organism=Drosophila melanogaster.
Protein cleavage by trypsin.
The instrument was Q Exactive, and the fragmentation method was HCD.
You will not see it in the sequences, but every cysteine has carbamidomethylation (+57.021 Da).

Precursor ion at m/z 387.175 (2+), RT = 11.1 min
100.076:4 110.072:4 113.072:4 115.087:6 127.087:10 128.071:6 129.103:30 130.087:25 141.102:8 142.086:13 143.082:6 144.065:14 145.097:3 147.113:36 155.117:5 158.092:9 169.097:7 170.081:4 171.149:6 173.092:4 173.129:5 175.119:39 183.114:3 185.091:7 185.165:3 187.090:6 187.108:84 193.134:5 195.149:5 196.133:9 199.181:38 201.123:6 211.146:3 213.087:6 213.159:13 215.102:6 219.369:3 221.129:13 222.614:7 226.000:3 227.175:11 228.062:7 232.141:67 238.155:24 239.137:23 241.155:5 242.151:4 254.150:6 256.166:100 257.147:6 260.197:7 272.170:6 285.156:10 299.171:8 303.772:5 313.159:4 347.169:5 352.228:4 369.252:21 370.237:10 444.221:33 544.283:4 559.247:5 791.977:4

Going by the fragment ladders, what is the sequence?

The precursor, m/z 387.175 with charge state 2+, has neutral mass 772.335 Da.

y series, read from the C-terminus, starting from water plus a proton (19.018):
y1 175.119: +156.101 = R
y2 232.141: +57.022 = G
y3 347.169: +115.028 = D
y4 444.221: +97.052 = P
y5 559.247: +115.026 = D
Last y -> MH+ (whole peptide): 214.10 = a gap (could be D + V, in either order)

These singly charged ions give only part of the sequence: <214.10>DPDGR.

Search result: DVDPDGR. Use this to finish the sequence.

Gap 214.10 -> DV (214.095)
Total: 772.335 Da calculated, 772.335 Da from the precursor.

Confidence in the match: 95%
Annotated peaks: 175.119 y1; 232.141 y2; 347.169 y3; 444.221 y4; 222.614 y4++; 559.247 y5; 215.102 b2; 158.092 y1-NH3; 187.108 a2